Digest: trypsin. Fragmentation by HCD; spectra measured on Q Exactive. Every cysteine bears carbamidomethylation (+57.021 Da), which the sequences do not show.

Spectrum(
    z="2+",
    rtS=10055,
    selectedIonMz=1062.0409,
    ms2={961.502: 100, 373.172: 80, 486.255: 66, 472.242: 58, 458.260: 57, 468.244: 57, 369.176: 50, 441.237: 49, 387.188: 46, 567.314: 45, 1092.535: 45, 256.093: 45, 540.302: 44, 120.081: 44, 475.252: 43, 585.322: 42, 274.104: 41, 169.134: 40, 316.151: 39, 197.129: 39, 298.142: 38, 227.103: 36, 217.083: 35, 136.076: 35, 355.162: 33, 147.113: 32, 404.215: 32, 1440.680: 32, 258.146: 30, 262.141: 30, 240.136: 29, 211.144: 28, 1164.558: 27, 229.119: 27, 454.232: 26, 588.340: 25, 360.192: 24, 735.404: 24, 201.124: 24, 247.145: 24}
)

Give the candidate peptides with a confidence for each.
LGSEVVVFEAMPEFLAAADK
Assignment confidence: secure

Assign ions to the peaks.
961.50 (y9), 373.17 (GSEV internal), 486.26 (b5), 458.26 (a5), 468.24 (b5-H2O), 369.18 (b4-H2O), 387.19 (b4), 567.31 (b6-H2O), 1092.54 (y10), 256.09 (GSE-H2O internal), 120.08 (imm. F), 475.25 (y5), 585.32 (b6), 274.10 (GSE internal), 316.15 (y3-NH3), 227.10 (PE internal), 217.08 (SE internal), 147.11 (y1), 404.22 (y4), 258.15 (b3), 262.14 (y2), 240.14 (b3-H2O), 229.12 (EV internal), 588.34 (y6), 735.40 (y7), 201.12 (EV-CO internal), 247.15 (VF internal)

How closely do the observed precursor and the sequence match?
Calculated m/z: 1062.0401; error: +0.8 ppm.

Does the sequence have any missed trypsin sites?
No, none.